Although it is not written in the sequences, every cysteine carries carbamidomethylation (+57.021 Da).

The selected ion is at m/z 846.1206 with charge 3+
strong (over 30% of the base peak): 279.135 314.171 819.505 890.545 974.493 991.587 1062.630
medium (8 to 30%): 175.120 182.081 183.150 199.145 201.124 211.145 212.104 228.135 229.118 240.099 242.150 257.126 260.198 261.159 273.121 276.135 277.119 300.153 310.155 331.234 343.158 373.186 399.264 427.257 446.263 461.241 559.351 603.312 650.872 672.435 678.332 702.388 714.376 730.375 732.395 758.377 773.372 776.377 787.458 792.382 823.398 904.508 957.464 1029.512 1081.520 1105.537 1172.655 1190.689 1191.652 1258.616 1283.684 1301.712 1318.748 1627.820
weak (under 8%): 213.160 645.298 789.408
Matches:
- VVDIFQSQGMIQQATAFLLDALK | secure
Chemical formula: C115H186N28O34S | Calculated mass: 2535.3407 Da | Intensity explained: 60% | Bond coverage: 18 of 22 | Protein: Clathrin heavy chain (SMACR_05963, A0A8S8ZQY1) | Residues: 553-575 | Organism: Sordaria macrospora | Order taken from the database: F5-Q6, Q8-G9, L22-K23
Matched peaks: 199.145 = b(2), 201.124 = int(DI-CO), 229.118 = int(DI), 242.150 = int(IQ), 257.126 = int(QQ), 260.198 = y(2), 261.159 = int(IF), 273.121 = int(SQG), 276.135 = int(FQ), 314.171 = b(3), 331.234 = y(3), 399.264 = a(4), 427.257 = b(4), 446.263 = y(4), 559.351 = y(5), 650.872 = y(12)-H2O^2, 672.435 = y(6), 702.388 = b(6), 789.408 = b(7), 819.505 = y(7), 890.545 = y(8), 957.464 = b(9)-NH3, 974.493 = b(9), 991.587 = y(9), 1062.630 = y(10), 1105.537 = b(10), 1172.655 = y(11)-H2O, 1190.689 = y(11), 1301.712 = y(12)-NH3, 1318.748 = y(12)

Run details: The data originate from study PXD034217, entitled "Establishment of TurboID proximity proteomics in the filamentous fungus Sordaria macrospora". The sample under study is from Sordaria macrospora. Experimental condition: material: mycelium; medium: Sordaria Westergaard's medium with 50 nM biotin and 40 mg/L arginine; time: 4 days growth; treatment: biotin boost 10 µM, 30 min; extract: biotin affinity purification (Strep-Tactin). enzyme=trypsin. The data come from Q Exactive HF. Peaks come from MaxQuant's processed lists, in which most multiply charged fragments are given as 1+.